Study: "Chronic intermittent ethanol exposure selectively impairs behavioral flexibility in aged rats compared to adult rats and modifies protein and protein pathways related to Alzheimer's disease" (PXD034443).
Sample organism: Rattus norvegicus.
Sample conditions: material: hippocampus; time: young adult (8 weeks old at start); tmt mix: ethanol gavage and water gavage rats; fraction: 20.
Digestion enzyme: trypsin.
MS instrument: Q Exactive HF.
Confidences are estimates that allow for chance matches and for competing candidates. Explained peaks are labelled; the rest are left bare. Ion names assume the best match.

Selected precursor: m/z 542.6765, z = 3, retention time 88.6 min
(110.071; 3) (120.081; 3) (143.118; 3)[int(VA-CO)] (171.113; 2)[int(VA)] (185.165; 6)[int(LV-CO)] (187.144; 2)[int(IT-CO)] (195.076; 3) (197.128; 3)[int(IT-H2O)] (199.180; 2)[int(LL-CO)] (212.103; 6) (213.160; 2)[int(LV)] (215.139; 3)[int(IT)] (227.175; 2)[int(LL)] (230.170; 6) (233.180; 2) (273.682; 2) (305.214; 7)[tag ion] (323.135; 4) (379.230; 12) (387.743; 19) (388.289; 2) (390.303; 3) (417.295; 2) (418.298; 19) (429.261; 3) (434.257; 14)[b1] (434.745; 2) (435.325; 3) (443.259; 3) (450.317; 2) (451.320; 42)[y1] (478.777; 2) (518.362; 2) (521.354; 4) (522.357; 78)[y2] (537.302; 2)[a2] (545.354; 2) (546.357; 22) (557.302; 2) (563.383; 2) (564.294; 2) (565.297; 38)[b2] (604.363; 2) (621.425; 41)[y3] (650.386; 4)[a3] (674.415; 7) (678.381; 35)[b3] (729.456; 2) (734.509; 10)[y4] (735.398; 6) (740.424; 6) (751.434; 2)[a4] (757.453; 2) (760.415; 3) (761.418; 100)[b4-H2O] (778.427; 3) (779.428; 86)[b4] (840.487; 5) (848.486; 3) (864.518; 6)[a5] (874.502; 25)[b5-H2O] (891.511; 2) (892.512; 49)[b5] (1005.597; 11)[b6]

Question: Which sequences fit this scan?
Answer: (tmtpro)-EMITLLVAK(tmtpro), 99%

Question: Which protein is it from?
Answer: Calcium-dependent secretion activator 1 (Cadps, Q62717), residues 1112 to 1120.

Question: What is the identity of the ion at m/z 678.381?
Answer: m/z: 678.381 | Ion: b3 | Description: the first 3 residues (EMI), charge 1+